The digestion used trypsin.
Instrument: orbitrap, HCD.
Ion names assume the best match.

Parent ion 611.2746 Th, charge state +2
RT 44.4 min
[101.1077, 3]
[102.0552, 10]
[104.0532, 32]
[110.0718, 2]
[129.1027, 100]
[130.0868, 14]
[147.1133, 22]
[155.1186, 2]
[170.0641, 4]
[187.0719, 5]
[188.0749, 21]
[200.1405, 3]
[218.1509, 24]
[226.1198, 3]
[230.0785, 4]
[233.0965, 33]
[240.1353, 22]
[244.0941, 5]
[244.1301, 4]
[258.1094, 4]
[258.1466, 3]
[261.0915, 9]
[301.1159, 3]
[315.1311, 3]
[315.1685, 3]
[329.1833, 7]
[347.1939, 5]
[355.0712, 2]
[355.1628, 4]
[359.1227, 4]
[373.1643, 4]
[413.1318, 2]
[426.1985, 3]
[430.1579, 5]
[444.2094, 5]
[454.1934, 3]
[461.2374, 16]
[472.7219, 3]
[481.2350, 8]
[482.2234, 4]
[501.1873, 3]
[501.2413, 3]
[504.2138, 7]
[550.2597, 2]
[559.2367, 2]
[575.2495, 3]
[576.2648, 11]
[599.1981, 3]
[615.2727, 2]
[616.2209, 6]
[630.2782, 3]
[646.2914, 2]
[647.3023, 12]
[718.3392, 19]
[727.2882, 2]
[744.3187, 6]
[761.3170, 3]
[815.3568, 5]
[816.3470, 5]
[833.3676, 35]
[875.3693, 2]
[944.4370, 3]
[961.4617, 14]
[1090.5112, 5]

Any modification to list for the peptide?
No, nothing to report.

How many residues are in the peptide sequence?
Number of residues: 11.

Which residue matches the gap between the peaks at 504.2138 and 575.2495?
A difference of 71.0357 is observed; it matches alanine (A), residue mass 71.0371.

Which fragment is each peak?
147.1133 -> y1, 218.1509 -> y2, 347.1939 -> y3, 461.2374 -> y4, 576.2648 -> y5, 647.3023 -> y6, 718.3392 -> y7, 833.3676 -> y8, 961.4617 -> y9, 481.2350 -> y9++, 1090.5112 -> y10, 261.0915 -> b2, 504.2138 -> b4, 575.2495 -> b5, 646.2914 -> b6, 761.3170 -> b7, 129.1027 -> y1-H2O, 130.0868 -> y1-NH3, 200.1405 -> y2-H2O, 329.1833 -> y3-H2O, 444.2094 -> y4-NH3, 559.2367 -> y5-NH3, 630.2782 -> y6-NH3, 815.3568 -> y8-H2O, 816.3470 -> y8-NH3, 944.4370 -> y9-NH3, 472.7219 -> y9-NH3++, 315.1311 -> b6-NH3++, 233.0965 -> a2, 187.0719 -> internal-DA, 230.0785 -> internal-DN, 240.1353 -> internal-EK-H2O, 244.0941 -> internal-NE, 244.1301 -> internal-KD, 258.1094 -> internal-DAA, 258.1466 -> internal-EK, 301.1159 -> internal-ADN, 315.1685 -> internal-KDA, 359.1227 -> internal-DNE, 430.1579 -> internal-ADNE, 101.1077 -> imm(K), 102.0552 -> imm(E), 104.0532 -> imm(M)

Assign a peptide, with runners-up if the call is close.
MEKDAADNEAK
Estimated confidence: almost certain, 99%

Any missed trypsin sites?
Yes: after K3 (1 in all).

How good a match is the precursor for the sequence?
The calculated m/z equals 611.2744; accordingly, the error equals +0.3 ppm.

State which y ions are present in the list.
y1, y2, y3, y4, y5, y6, y7, y8, y9 and y10.